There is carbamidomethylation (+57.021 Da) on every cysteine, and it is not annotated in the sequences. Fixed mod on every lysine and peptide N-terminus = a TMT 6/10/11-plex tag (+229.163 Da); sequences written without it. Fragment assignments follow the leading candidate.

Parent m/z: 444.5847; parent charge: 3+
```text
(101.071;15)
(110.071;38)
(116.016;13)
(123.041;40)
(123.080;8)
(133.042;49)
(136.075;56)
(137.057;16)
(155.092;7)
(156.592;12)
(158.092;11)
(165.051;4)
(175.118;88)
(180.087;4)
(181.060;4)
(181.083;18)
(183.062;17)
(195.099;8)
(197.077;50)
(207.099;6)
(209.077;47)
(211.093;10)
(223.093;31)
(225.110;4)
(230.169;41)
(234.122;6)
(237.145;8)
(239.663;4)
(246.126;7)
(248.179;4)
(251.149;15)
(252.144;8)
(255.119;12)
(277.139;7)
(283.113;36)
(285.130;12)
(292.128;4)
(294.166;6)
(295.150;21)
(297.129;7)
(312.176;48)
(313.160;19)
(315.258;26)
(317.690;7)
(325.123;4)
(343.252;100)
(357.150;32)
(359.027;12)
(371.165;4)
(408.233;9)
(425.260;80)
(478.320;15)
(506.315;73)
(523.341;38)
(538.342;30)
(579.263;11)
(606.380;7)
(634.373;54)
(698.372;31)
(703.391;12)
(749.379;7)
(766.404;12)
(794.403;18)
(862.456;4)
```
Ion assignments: y1 +R (175.118); y2 +H (312.176); y2(2+) (156.592); y3 +L (425.260); y4 +L (538.342); y5 +C (698.372); b1 +L (343.252); b2 +Y (506.315); b3 +Q (634.373); b4 +C (794.403); y1-NH3 (158.092); y2-H2O (294.166); y2-NH3 (295.150); y3-NH3 (408.233); a1 (315.258); a2 (478.320); a3 (606.380); a4 (766.404); int. LH (251.149); int. YQ (292.128); Imm-Q (101.071); Imm-H (110.071); Imm-C(cam) (133.042); Imm-Y (136.075); tag ion (230.169)
Peptide call: LYQCLLHR
Chance of being right: 99%
Calculated monoisotopic mass: 1330.7383 Da; Precursor error: -4.5 ppm; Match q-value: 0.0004; Protein match: X-ray repair cross-complementing protein 5 (Xrcc5, P27641); Residues: 490-497

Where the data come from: The specimen is from Mus musculus. Experimental condition: material: CD4+ T cell blasts; extract: streptavidin affinity purification; mixed: p110δ-AviTag vs control pull-down, unstimulated vs TCR-stimulated. Digestion of the proteins employed trypsin. Mass spectrometer Q Exactive Plus, fragmentation HCD.